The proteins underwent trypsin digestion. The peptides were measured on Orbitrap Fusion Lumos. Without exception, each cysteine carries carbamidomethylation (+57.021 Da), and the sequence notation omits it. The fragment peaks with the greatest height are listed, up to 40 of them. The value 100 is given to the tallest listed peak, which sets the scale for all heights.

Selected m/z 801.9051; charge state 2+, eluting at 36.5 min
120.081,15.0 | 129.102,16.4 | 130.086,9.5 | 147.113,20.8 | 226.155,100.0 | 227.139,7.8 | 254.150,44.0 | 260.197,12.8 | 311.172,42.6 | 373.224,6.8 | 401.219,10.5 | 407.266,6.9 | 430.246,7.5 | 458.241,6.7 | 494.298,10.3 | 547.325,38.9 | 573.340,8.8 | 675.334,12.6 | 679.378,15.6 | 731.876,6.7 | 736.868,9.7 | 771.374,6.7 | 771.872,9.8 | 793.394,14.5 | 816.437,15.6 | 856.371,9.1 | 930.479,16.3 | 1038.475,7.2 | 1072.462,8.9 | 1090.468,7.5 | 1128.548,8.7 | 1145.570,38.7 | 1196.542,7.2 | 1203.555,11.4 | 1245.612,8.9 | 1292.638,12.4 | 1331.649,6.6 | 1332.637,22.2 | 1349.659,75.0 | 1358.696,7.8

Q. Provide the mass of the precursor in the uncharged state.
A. Computed: 1601.796 Da. Method: (m/z − 1.00728) × 2.

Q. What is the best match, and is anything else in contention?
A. [+26.0157]-NIGFSQNHNASFLK, probability 85%

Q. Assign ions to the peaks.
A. immonium F 120.081, y1-H2O 129.102, y1-NH3 130.086, y1 147.113, a2 226.155, b2 254.150, y2 260.197, b3 311.172, y3 407.266, a4 430.246, b4 458.241, y4 494.298, y5-H2O 547.325, y12^2+ 675.334, y6 679.378, y13^2+ 731.876, prec-NH3^2+ 793.394, y7 816.437, y8 930.479, b9 1038.475, y10-NH3 1128.548, y10 1145.570, b11 1196.542, y11 1292.638, y12-H2O 1331.649, y12-NH3 1332.637, y12 1349.659

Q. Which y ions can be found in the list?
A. y1, y2, y3, y4, y6, y7, y8, y10, y11, y12 and y13.

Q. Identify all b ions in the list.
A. b2, b3, b4, b9 and b11.

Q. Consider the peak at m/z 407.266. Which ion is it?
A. That peak, m/z 407.266, is y3: the last 3 residues (FLK), charge 1+.

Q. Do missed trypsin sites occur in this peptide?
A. Zero missed sites.